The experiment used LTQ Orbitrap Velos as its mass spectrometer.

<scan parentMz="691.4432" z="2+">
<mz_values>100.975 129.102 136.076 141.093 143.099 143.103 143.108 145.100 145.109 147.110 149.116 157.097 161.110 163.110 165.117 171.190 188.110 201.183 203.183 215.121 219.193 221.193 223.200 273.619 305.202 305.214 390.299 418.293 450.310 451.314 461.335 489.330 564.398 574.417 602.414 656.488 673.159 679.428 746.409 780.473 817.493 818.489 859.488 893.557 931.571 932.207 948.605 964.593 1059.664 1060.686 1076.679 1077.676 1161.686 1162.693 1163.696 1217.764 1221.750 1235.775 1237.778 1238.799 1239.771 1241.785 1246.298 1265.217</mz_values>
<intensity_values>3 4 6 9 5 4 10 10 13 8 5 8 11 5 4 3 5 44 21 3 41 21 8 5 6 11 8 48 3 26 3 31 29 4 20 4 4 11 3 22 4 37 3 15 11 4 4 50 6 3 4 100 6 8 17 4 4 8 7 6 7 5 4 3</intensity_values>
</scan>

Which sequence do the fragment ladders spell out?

For the precursor at m/z 691.4432 in charge state 2+, the neutral mass is 1380.872 Da.

y series, C-terminal end first, starting from the mass of water plus a proton (19.018):
y1 451.314: +432.296 = K(+304.21)
y2 564.398: +113.084 = L/I
y3 679.428: +115.030 = D
y4 780.473: +101.045 = T
y5 893.557: +113.084 = L/I
y6 964.593: +71.036 = A
Last y ion to MH+: 417.29 = L/I with the terminal +304.21

Stepping through the b ions from the N-terminus, beginning from a proton (1.007):
b1 418.293: +417.286 = L/I with the terminal +304.21
b2 489.330: +71.037 = A
b3 602.414: +113.084 = L/I
b5 818.489: +216.075 = possibly D + T, or E + S (order not shown)
b6 931.571: +113.082 = L/I
Last b -> MH+ - H2O (whole peptide): 432.30 = K(+304.21)

Peptide match [+304.2054]-LALTDLK[+304.2054]; calc. mass 1380.880 Da. Telling L from I takes more than these masses.

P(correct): 99%
Labelled peaks:
305.214	tag ion
390.299	a1
418.293	b1
451.314	y1
461.335	a2
489.330	b2
564.398	y2
574.417	a3
602.414	b3
679.428	y3
780.473	y4
818.489	b5
893.557	y5
931.571	b6
964.593	y6